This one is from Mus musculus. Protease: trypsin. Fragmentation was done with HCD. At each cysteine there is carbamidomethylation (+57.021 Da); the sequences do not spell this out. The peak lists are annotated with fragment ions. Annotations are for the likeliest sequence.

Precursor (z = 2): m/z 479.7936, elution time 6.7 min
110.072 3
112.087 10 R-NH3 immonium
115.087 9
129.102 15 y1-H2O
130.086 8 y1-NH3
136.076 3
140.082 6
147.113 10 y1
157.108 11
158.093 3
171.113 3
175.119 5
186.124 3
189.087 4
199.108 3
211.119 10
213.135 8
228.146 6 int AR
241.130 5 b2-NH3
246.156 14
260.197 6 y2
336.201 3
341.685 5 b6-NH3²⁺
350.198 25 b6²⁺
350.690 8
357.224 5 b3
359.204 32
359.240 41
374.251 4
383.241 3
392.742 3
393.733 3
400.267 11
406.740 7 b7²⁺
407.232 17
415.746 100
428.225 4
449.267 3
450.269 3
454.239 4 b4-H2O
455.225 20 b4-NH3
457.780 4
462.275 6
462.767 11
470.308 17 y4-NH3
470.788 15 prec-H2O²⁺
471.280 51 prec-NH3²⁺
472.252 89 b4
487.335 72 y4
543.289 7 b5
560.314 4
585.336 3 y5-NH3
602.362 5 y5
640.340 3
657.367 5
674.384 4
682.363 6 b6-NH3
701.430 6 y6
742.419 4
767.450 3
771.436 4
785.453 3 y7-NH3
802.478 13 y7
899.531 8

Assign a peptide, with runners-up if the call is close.
RTVDARLK 99%